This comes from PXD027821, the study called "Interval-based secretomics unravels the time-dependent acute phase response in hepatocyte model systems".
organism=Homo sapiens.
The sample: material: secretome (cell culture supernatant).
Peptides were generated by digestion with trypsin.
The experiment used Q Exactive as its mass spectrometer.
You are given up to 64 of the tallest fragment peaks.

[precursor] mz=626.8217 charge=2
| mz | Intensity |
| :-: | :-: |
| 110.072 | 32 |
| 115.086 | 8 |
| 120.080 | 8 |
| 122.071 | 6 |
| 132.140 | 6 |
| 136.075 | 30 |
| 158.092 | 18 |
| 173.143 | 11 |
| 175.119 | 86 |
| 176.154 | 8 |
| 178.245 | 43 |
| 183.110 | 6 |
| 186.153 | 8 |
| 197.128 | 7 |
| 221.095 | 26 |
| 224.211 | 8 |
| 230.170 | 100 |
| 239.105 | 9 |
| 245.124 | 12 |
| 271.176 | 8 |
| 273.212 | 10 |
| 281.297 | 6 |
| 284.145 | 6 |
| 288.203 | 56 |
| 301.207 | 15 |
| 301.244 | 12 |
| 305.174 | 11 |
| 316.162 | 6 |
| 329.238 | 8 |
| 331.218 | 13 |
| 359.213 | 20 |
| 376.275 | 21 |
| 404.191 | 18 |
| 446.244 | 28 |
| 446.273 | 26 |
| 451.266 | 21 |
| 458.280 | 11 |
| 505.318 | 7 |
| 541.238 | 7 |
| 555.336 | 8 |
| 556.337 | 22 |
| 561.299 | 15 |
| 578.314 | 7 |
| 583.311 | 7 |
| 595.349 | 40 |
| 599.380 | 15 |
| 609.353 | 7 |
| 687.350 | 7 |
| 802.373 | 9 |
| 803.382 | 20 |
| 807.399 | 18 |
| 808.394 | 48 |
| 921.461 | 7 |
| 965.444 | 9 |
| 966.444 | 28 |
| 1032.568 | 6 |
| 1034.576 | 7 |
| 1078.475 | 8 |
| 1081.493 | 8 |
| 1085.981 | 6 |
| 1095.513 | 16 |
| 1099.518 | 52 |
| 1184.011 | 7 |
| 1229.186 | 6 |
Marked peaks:
mz,ion
175.119,y1+
288.203,y2+
451.266,y3+
807.399,y7+
331.218,b1+
446.244,b2+
687.350,b5+
802.373,b6+
965.444,b7+
158.092,y1-NH3+
271.176,y2-NH3+
136.075,Y immonium
230.170,whole tag
ID: (+229.16)-TDPSGDYIR
Probability correct: 99%
Elemental formula: C51[13C]4H86N13[15N]O19; Matched intensity: 36%; Cleavages seen: 6 of 8; Protein's organism: Homo sapiens; Order not shown by the fragments: P3-G5